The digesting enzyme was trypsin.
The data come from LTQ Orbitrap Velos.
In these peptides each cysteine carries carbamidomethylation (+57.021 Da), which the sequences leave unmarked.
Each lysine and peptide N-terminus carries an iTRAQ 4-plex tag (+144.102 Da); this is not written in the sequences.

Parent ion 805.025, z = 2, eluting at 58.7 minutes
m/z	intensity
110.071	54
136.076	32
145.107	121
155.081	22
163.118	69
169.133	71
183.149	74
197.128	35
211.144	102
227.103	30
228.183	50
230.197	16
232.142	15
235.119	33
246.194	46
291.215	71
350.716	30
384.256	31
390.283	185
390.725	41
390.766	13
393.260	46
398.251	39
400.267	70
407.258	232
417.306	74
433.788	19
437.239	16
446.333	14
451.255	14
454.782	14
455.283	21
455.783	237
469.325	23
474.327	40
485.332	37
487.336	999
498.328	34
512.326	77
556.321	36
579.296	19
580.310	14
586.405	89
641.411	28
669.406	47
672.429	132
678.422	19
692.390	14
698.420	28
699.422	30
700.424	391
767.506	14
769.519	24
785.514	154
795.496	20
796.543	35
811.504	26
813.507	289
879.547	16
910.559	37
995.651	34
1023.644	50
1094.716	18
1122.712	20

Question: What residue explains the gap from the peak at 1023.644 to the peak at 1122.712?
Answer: The peaks are 99.068 apart, matching valine (V) with residue mass 99.068.

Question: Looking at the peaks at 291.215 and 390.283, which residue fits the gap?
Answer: The peaks are 99.068 apart, matching valine (V) with residue mass 99.068.

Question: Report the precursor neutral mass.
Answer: 1608.035 Da, where the mass equals 2 times (m/z − 1.00728).

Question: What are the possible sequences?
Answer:
1) KGPELPLVPVK (0.99)

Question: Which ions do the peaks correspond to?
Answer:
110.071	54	n/a
136.076	32	n/a
145.107	121	cleaved tag
155.081	22	internal GP
163.118	69	n/a
169.133	71	internal VP-CO
183.149	74	internal LP-CO
197.128	35	internal VP
211.144	102	internal LP
227.103	30	internal PE
228.183	50	n/a
230.197	16	n/a
232.142	15	n/a
235.119	33	n/a
246.194	46	n/a
291.215	71	y1
350.716	30	n/a
384.256	31	n/a
390.283	185	y2
390.725	41	n/a
390.766	13	n/a
393.260	46	n/a
398.251	39	b5-H2O^2
400.267	70	n/a
407.258	232	b5^2
417.306	74	b1
433.788	19	n/a
437.239	16	internal PELP
446.333	14	a2
451.255	14	n/a
454.782	14	n/a
455.283	21	n/a
455.783	237	b6^2
469.325	23	y3-H2O
474.327	40	b2
485.332	37	n/a
487.336	999	y3
498.328	34	n/a
512.326	77	b7^2
556.321	36	n/a
579.296	19	n/a
580.310	14	n/a
586.405	89	y4
641.411	28	n/a
669.406	47	n/a
672.429	132	a4
678.422	19	n/a
692.390	14	n/a
698.420	28	n/a
699.422	30	n/a
700.424	391	b4
767.506	14	n/a
769.519	24	n/a
785.514	154	a5
795.496	20	b5-H2O
796.543	35	y6
811.504	26	n/a
813.507	289	b5
879.547	16	n/a
910.559	37	b6
995.651	34	a7
1023.644	50	b7
1094.716	18	a8
1122.712	20	b8